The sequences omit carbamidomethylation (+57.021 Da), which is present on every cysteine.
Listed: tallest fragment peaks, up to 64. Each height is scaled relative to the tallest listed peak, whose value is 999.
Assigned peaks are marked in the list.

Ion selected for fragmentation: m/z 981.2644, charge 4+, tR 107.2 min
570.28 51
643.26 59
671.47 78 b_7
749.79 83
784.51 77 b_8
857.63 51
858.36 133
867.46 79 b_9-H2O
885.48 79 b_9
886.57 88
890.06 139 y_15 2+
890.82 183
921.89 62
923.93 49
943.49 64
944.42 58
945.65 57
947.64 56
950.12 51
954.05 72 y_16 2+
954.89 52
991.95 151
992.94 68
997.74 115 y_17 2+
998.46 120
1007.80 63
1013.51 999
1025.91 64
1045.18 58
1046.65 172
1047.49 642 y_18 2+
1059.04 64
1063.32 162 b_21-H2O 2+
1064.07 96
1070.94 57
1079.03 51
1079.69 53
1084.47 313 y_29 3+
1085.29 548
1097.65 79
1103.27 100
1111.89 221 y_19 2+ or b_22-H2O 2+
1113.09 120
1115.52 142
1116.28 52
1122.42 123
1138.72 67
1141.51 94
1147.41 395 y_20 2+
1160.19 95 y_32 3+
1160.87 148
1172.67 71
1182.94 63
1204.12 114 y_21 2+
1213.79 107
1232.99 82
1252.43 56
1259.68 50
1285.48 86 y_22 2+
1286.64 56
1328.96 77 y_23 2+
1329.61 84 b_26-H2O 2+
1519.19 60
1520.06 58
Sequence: APDCGGILTPLGLSYLAEVSKPHAEVVLRQDLM(ox)AQR with an M+1 precursor (prob. 90%)
Modifications: oxidation on M33
Elemental formula: C171H282N48O53S2
Cleavages seen: 12 of 35
Observed mass: 3921.028 Da (M+1 peak)
Order not fixed by the main ion series: A1-C4, G5-I7, P10-L13, A17-E18, P22-R36

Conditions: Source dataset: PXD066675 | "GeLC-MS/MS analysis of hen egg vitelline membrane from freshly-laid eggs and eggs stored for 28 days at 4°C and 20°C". This sample is of Gallus gallus origin. Recorded for this sample: strain: Lohmann Tradition laying hens; material: egg vitelline membrane; time: 28 days storage; treatment: storage at 4 °C. Digestion protease: trypsin. Recorded on LTQ Orbitrap Velos. Fragment m/z values are accurate only to about 0.5.